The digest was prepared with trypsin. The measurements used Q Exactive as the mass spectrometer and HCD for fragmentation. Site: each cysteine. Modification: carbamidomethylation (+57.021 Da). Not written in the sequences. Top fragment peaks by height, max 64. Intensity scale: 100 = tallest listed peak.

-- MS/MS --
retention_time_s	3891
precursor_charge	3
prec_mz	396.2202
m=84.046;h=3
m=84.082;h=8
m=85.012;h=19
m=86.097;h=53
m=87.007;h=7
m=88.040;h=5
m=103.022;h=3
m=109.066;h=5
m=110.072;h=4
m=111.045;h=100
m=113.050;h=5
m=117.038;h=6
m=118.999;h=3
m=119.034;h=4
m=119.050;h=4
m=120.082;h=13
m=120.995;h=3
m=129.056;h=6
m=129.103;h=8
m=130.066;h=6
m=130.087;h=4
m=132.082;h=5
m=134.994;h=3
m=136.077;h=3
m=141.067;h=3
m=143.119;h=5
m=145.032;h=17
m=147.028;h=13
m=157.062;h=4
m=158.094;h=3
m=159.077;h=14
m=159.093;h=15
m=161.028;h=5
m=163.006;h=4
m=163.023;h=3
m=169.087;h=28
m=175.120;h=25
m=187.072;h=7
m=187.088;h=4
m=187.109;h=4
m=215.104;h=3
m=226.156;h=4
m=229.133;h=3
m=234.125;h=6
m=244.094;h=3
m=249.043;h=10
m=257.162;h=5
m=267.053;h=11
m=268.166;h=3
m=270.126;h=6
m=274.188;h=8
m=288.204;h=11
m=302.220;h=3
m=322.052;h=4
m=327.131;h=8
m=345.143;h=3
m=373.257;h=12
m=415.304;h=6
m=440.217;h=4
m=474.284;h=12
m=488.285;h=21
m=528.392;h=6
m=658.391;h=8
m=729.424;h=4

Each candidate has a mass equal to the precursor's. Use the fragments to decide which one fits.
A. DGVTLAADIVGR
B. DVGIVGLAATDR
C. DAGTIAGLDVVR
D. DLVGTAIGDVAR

C
Totals of matched b and y ions: 1 for A, 2 for B, 9 for C and 1 for D.

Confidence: very high, 99%
Annotated peaks: [(86.097, "L/I immonium"), (88.040, "a1"), (158.094, "y1-NH3"), (159.077, "a2"), (175.120, "y1"), (187.072, "b2"), (244.094, "b3"), (257.162, "y2-NH3"), (274.188, "y2"), (327.131, "b4-H2O"), (345.143, "b4"), (373.257, "y3"), (440.217, "b5-H2O"), (488.285, "y4"), (658.391, "y6"), (729.424, "y7")]